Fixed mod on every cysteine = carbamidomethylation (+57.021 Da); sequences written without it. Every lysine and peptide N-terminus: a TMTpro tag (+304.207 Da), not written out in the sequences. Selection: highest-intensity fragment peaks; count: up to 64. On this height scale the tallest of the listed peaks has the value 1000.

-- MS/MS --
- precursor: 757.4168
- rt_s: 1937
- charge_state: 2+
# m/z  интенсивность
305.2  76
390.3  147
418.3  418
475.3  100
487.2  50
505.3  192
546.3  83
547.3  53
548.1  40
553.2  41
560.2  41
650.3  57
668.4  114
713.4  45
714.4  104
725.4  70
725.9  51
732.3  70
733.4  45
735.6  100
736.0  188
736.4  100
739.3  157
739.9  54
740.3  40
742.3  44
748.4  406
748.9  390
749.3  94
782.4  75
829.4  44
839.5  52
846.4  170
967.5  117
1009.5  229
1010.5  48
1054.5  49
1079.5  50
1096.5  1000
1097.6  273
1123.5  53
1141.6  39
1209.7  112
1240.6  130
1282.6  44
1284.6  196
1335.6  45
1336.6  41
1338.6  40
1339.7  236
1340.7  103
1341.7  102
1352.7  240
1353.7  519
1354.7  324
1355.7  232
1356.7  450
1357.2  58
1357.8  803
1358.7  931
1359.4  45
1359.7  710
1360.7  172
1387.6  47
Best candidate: LSYNGQSSVVR, secure
Formula: C59[13C]7H109N17[15N]2O21; Theoretical neutral mass: 1512.8221 Da; Explained intensity: 38%; Bond coverage: 10 of 10; Organism: Homo sapiens; Observed mass: 1512.819 Da; Order taken from the database: none
Fragment ions:
m/z 390.3: a1
m/z 418.3: b1
m/z 487.2: b2-H2O
m/z 505.3: b2
m/z 650.3: b3-H2O
m/z 668.4: b3
m/z 714.4: y7-H2O
m/z 732.3: y7
m/z 748.4: parent-H2O²⁺
m/z 782.4: b4
m/z 829.4: y8-NH3
m/z 839.5: b5
m/z 846.4: y8
m/z 967.5: b6
m/z 1009.5: y9
m/z 1010.5: y9 isotope
m/z 1054.5: b7
m/z 1079.5: y10-NH3
m/z 1096.5: y10
m/z 1097.6: y10 isotope
m/z 1123.5: b8-H2O
m/z 1141.6: b8
m/z 1240.6: b9
m/z 1339.7: b10
m/z 1340.7: b10 isotope

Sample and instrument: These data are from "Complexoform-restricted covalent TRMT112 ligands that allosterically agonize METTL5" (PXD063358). Origin (species): Homo sapiens. Sample conditions: strain: Ramos; material: cells; extract: streptavidin enrichment of probe-labelled proteins (protein-directed ABPP); method: TMT multiplex, MS3, Orbitrap; multiplexed conditions: DMSO or competitors FWG-1A, FWG-1B, FWG-2A, FWG-2B (50 µM, 3 h) followed by alkyne probes FWG-3A, FWG-3B, FWG-4A, FWG-4B (10 µM, 1 h); fraction: 08. The digesting enzyme was trypsin. Fragmentation used: CID. Fragments were measured at unit resolution, so match them within 0.5 m/z.